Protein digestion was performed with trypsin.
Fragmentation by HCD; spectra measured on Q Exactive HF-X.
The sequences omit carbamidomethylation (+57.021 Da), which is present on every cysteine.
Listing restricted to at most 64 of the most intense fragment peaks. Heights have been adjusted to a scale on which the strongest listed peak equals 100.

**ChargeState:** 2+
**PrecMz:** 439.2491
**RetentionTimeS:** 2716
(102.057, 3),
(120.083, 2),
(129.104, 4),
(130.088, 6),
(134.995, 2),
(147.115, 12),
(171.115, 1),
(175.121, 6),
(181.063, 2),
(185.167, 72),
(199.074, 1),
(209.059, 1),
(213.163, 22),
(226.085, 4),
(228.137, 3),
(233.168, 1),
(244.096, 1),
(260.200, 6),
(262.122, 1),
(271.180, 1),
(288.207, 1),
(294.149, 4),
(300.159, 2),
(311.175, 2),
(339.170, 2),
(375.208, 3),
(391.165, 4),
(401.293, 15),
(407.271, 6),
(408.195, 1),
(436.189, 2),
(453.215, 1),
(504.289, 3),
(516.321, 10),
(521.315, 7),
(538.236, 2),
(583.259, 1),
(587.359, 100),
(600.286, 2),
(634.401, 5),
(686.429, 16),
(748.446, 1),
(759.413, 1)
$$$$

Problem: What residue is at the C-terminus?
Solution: Residue: lysine (K).

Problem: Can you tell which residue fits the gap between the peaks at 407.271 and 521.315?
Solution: Taking the difference yields 114.044, in agreement with asparagine (N), residue mass 114.043.

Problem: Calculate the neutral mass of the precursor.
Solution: Neutral mass: 876.484 Da; formula: (m/z − 1.00728) × 2.

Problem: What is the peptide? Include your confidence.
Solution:
  ENLNFLK - 0.99

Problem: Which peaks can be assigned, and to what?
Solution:
y1	147.115
y2	260.200
y3	407.271
y4	521.315
y5	634.401
y6	748.446
b2	244.096
y1-H2O	129.104
y1-NH3	130.088
y4-NH3	504.289
b2-H2O	226.085
b3-H2O	339.170
b4-H2O	453.215
b5-H2O	600.286
a1	102.057
immonium F	120.083